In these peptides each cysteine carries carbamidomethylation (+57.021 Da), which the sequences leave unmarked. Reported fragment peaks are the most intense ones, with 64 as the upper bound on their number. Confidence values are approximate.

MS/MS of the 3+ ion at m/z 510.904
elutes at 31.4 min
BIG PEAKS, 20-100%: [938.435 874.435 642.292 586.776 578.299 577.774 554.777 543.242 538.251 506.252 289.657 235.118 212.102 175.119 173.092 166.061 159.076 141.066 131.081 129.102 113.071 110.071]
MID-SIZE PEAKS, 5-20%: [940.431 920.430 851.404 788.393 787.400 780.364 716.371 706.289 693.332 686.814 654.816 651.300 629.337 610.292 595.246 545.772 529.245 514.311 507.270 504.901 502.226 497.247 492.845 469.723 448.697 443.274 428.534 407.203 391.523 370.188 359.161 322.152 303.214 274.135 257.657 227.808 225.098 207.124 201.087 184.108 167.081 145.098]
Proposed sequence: GTAEPHSASDAGM[+15.9949]KR
Assignment confidence: very high, 99%
Chemical formula: C60H99N21O24S
Intensity explained: 80%
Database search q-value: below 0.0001
Species: Mus musculus
Measured neutral mass: 1529.690 Da
Peak identities: y(1) 175.119; y(2) 303.214; y(4) 507.270; y(5)++ 289.657; y(6) 693.332; y(7) 780.364; y(8) 851.404; y(9) 938.435; y(9)++ 469.723; y(10)++ 538.251; y(11)++ 586.776; y(12)++ 651.300; y(13)++ 686.814; b(2) 159.076; b(4) 359.161; y(4)-CH4SO 443.274; y(5)-CH4SO 514.311; y(5)-CH4SO++ 257.657; y(6)-CH4SO 629.337; y(7)-CH4SO 716.371; y(8)-CH4SO 787.400; y(9)-CH4SO 874.435; y(9)-H2O 920.430; y(10)-CH4SO++ 506.252; y(10)-H2O++ 529.245; y(11)-CH4SO++ 554.777; y(11)-H2O++ 577.774; y(12)-H2O++ 642.292; y(13)-CH4SO++ 654.816; b(2)-H2O 141.066; b(3)-H2O 212.102; a(2) 131.081; parent-H2O+++ 504.901; int TA-CO 145.098; int TA 173.092; int AE 201.087; int PH-CO 207.124; int HS 225.098; int PH 235.118; int PHS 322.152; int PHSASD 595.246; imm. H 110.071

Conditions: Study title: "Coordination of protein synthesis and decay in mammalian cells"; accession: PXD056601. The sample analysed here came from Mus musculus. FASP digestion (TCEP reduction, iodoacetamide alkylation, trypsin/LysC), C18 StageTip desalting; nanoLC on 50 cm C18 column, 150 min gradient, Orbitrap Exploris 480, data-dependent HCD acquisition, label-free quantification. Protein cleavage by trypsin. Mass spectrometer: Orbitrap Exploris 480. Fragmentation method: HCD.